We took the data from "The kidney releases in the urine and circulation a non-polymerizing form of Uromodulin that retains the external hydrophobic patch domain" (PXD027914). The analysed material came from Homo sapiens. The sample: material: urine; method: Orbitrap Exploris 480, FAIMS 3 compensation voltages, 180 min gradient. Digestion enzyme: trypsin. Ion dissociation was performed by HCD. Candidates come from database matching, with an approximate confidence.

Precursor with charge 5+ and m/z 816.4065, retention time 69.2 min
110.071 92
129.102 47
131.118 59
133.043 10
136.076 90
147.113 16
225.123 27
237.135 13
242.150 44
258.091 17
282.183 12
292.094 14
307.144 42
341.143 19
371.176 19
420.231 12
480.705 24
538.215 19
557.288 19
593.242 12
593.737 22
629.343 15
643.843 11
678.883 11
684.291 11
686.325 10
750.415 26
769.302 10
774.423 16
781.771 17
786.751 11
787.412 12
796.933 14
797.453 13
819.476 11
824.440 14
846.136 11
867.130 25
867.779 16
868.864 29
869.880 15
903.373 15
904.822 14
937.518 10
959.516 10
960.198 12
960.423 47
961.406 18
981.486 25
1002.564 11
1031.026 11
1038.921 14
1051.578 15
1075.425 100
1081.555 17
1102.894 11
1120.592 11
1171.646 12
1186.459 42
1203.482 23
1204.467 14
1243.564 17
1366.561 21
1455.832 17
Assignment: LQGSM[+15.9949]LKPSSLVVVHPLAKPGADPC[+57.0215]LYQN[+0.9840]GGC[+57.0215]EHIC[+57.0215]K
Est. probability: 95%
PTMs: oxidation on M5, carbamidomethylation on C25, deamidation on N29, carbamidomethylation on C32 and carbamidomethylation on C36
Formula: C176H285N49O54S4
Error: +0.4 ppm
Explained intensity: 69%
Bonds covered: 20 of 36
Protein match: Pro-epidermal growth factor (EGF, P01133)
Location: 721-757
Taxon: Homo sapiens
Measured neutral mass: 4076.996 Da
Ion assignments:
110.071 → H immonium
129.102 → y1-H2O
133.043 → C(cam) immonium
136.076 → Y immonium
147.113 → y1
225.123 → b2-NH3
237.135 → int VH
242.150 → b2
258.091 → int PC[+57.0215]
282.183 → int PLA
292.094 → int GSM[+15.9949]
307.144 → y2
341.143 → int PGAD
371.176 → int PC[+57.0215]L
420.231 → y3
480.705 → y8 2+
538.215 → y9 2+
557.288 → y4
593.242 → y10-H2O 2+
593.737 → y10-NH3 2+
629.343 → b12 2+
678.883 → b13 2+
686.325 → y5
774.423 → b7
796.933 → b15 2+
867.130 → b25 3+
868.864 → y14 2+
903.373 → y7
904.822 → b26 3+
937.518 → b18 2+
1038.921 → y18 2+
1075.425 → y9
1171.646 → b23 2+
1186.459 → y10-NH3
1203.482 → y10
1243.564 → y22 2+
1366.561 → y11
1455.832 → b14